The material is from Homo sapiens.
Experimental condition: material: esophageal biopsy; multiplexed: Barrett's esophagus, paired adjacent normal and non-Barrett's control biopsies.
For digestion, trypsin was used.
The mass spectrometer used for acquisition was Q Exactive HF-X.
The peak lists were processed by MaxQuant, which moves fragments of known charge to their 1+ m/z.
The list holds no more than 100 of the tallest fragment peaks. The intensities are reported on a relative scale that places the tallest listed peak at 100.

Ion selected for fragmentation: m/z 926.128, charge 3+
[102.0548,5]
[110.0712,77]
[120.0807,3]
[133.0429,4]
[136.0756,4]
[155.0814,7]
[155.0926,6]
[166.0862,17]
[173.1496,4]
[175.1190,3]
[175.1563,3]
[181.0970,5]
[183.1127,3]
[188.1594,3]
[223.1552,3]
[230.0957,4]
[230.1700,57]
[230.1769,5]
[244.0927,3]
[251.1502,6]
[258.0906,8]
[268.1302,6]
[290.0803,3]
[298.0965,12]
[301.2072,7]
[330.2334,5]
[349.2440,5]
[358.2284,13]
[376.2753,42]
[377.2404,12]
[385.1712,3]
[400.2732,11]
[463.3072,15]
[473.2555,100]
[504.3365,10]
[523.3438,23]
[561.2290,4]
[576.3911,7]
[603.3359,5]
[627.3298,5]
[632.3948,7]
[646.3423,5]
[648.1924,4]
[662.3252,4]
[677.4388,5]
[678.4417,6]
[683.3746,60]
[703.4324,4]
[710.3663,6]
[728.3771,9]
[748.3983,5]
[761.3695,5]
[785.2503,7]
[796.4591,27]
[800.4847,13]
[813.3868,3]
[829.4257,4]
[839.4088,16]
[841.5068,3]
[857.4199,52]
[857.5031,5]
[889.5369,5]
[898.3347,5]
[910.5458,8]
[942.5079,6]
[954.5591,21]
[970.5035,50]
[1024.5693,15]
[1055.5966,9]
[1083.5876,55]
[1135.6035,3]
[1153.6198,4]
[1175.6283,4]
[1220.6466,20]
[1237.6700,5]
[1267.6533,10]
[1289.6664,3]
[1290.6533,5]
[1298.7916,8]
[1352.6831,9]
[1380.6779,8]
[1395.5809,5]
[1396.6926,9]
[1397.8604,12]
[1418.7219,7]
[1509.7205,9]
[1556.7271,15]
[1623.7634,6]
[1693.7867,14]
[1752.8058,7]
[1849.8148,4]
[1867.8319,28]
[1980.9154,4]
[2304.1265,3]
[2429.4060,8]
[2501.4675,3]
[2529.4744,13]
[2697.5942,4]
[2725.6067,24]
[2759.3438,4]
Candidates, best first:
#1 (tmt)-QDPGTELLHC(cam)ENEDLIC(cam)FK(tmt) (very strong, 99%)
PTMs: a TMT 6/10/11-plex tag on the N-terminus, carbamidomethylation on C10, carbamidomethylation on C17 and a TMT 6/10/11-plex tag on K19
Elemental formula: C114[13C]8H192N28[15N]2O39S2
Bond coverage: 17 of 18
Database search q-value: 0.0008
Protein match: Adenosine 5'-monophosphoramidase HINT3 (HINT3, Q9NQE9)
Protein positions: 57-75
Precursor neutral mass: 2775.362 Da
Marked peaks:
  102.0548 imm. E
  110.0712 imm. H
  120.0807 imm. F
  133.0429 imm. C(cam)
  155.0814 internal-PG
  223.1552 internal-LH-CO
  230.1700 whole tag
  244.0927 internal-EN
  251.1502 internal-LH
  290.0803 internal-C(cam)E
  298.0965 internal-HC(cam)
  330.2334 a1
  358.2284 b1
  376.2753 y1
  385.1712 internal-PGTE
  473.2555 b2
  523.3438 y2
  627.3298 b4
  683.3746 y3
  710.3663 b5-H2O
  728.3771 b5
  796.4591 y4
  829.4257 a6
  839.4088 b6-H2O
  857.4199 b6
  942.5079 a7
  970.5035 b7
  1024.5693 y6
  1055.5966 a8
  1083.5876 b8
  1135.6035 y7-H2O
  1153.6198 y7
  1220.6466 b9
  1267.6533 y8
  1352.6831 a10
  1380.6779 b10
  1396.6926 y9
  1509.7205 b11
  1556.7271 y10
  1623.7634 b12
  1693.7867 y11
  1752.8058 b13
  1849.8148 b14-H2O
  1867.8319 b14
  1980.9154 b15
  2304.1265 y17